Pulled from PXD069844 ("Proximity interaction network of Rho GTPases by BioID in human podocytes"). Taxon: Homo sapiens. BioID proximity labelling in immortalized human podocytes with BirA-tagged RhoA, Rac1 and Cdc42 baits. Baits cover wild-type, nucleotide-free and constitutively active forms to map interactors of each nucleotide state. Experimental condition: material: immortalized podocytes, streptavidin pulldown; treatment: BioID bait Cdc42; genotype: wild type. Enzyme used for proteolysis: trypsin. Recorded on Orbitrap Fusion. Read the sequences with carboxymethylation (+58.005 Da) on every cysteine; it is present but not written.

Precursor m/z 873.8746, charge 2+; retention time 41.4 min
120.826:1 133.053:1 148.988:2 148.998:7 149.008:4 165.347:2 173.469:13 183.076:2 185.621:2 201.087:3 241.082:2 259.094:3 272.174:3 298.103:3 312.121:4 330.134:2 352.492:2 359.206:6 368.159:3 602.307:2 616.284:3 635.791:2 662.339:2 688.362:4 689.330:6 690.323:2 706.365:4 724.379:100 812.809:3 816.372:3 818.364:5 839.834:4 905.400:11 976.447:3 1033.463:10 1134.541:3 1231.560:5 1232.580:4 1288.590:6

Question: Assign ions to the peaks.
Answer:
- 183.076: b(2)-H2O+
- 201.087: b(2)+
- 272.174: y(2)+
- 312.121: b(3)-H2O+
- 330.134: b(3)+
- 359.206: y(3)+
- 616.284: y(12)++
- 635.791: y(13)-H2O++
- 689.330: y(6)+
- 818.364: y(7)+
- 905.400: y(8)+
- 976.447: y(9)+
- 1033.463: y(10)+
- 1231.560: y(12)+
- 1288.590: y(13)+

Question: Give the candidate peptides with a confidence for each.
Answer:
1. EAEEGPTGASESQDSPR	99%

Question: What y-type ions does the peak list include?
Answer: y2, y3, y6, y7, y8, y9, y10, y12 and y13.